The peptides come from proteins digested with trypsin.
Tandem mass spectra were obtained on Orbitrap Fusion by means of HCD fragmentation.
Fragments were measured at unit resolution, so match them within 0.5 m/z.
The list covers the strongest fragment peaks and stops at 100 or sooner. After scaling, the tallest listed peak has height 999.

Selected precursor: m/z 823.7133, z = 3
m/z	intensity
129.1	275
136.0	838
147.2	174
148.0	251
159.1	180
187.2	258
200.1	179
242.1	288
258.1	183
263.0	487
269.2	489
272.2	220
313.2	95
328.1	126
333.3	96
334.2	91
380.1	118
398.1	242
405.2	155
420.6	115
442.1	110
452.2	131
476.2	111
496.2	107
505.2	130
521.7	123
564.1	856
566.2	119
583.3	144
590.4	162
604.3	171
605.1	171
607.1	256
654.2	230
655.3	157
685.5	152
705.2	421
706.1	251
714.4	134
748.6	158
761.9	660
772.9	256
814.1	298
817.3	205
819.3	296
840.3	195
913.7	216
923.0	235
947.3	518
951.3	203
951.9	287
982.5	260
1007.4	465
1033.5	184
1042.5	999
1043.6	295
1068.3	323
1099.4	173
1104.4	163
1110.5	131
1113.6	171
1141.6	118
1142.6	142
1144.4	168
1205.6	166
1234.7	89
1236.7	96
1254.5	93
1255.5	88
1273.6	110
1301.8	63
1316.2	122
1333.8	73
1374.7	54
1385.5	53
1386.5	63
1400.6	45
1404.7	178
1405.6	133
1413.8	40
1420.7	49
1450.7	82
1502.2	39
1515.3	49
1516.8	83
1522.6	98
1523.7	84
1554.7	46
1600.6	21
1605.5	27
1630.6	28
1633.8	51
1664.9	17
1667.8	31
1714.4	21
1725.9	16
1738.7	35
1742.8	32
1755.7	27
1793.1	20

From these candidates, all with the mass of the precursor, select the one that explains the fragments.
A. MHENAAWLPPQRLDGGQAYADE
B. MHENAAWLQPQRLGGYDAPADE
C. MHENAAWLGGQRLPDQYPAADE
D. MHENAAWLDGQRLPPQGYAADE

The peptide is MHENAAWLDGQRLPPQGYAADE (D).

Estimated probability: 99%
Annotation:
- 136.0: immonium Y
- 148.0: y1
- 159.1: immonium W
- 200.1: b3++
- 263.0: y2
- 269.2: b2
- 328.1: b6++
- 380.1: b3-H2O
- 398.1: b3
- 405.2: y4
- 420.6: b7++
- 566.2: b5-NH3
- 583.3: b5
- 654.2: b6
- 705.2: b12++
- 761.9: b13++
- 840.3: b7
- 923.0: b16++
- 947.3: y9
- 951.9: b17++
- 1033.5: b18++
- 1042.5: y10-H2O
- 1043.6: y10-H2O M+1
- 1068.3: b9
- 1104.4: b20++
- 1516.8: y14
- 1522.6: b13
- 1523.7: b13 M+1